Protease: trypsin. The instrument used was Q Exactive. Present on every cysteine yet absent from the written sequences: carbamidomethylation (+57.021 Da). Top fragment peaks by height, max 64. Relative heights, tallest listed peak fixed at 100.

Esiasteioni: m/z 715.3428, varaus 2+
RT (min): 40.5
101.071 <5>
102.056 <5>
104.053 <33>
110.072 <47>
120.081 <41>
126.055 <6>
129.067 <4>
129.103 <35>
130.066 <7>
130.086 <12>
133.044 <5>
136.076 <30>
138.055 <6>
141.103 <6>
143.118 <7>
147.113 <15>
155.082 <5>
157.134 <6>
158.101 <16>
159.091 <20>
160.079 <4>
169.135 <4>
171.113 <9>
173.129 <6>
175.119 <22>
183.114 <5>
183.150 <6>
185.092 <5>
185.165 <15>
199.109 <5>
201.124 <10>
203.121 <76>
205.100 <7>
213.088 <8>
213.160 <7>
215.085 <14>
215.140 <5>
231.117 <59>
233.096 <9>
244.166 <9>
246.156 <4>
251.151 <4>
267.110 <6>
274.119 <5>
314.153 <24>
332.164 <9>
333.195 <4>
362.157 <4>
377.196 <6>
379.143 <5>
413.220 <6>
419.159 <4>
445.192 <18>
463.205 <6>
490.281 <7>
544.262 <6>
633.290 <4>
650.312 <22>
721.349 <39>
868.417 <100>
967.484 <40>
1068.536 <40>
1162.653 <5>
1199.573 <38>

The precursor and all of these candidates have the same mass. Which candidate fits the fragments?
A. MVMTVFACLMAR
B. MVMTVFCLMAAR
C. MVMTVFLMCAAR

Option: A; peptide: MVMTVFACLMAR.

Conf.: almost certain, 99%
Fragment annotation:
- M immonium, 104.053
- F immonium, 120.081
- C(cam) immonium, 133.044
- internal-TV-28, 173.129
- y1, 175.119
- internal-TV-18, 183.114
- internal-TV, 201.124
- a2, 203.121
- internal-MT-28, 205.100
- internal-MT-18, 215.085
- b2, 231.117
- internal-MT, 233.096
- y2, 246.156
- internal-VMT-18, 314.153
- internal-VMT, 332.164
- b3, 362.157
- y3, 377.196
- internal-FAC, 379.143
- b4-18, 445.192
- b4, 463.205
- y4, 490.281
- b5-18, 544.262
- y5-17, 633.290
- y5, 650.312
- y6, 721.349
- y7, 868.417
- y8, 967.484
- y9, 1068.536
- y10, 1199.573